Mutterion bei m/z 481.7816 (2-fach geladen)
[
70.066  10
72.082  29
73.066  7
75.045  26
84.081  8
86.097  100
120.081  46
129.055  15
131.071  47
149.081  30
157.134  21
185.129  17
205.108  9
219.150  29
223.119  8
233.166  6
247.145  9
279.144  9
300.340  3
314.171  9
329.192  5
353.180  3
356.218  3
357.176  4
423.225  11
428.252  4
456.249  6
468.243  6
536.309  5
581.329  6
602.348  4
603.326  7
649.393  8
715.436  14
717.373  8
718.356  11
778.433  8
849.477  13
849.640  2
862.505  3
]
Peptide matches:
1. IAELLFEK [99%]
Molecular formula: C46H75N9O13
Theoretical neutral mass: 961.5484 Da
Precursor mass error: +0.2 ppm
Protein's organism: Plasmodium falciparum
Observed mass: 961.549 Da
Peak annotations: 423.225 -> y3, 536.309 -> y4, 649.393 -> y5, 778.433 -> y6, 849.477 -> y7, 185.129 -> b2, 314.171 -> b3, 157.134 -> a2, 356.218 -> internal-ELL, 84.081 -> immonium K-NH3, 86.097 -> immonium L/I, 120.081 -> immonium F

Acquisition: Source species: Plasmodium falciparum 3D7. Conditions of this sample: strain: 3D7. Proteolysis was carried out with trypsin. Fragmentation was carried out by HCD, with Q Exactive HF-X as the instrument.